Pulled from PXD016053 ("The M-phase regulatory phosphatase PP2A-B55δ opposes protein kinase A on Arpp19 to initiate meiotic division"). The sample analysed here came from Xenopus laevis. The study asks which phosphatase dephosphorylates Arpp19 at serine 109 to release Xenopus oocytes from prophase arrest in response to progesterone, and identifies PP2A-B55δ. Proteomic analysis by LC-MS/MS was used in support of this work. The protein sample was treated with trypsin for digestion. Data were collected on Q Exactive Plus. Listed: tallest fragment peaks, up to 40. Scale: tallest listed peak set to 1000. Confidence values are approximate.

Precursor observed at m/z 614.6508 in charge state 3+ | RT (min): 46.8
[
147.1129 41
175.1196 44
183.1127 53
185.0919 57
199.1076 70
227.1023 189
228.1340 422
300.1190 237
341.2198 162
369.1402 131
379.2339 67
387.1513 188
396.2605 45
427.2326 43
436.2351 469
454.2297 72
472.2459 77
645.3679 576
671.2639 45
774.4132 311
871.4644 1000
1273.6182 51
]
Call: GAVLMPSDSLPEGSVQVR (confidence 0.90)
Mods: none | Elemental formula: C78H132N22O27S | Neutral mass: 1840.931 Da | Order not fixed by the main ion series: G1-V3, M5-L10, G13-V17
Labelled peaks:
871.4644,y(8)
645.3679,y(6)
436.2351,y(8)(2+)
228.1340,b(3)
774.4132,y(7)
300.1190,int. PSD
227.1023,int. PE
387.1513,int. PSDS
341.2198,b(4)
199.1076,int. PE-CO
185.0919,int. PS
175.1196,y(1)
427.2326,y(8)-H2O(2+)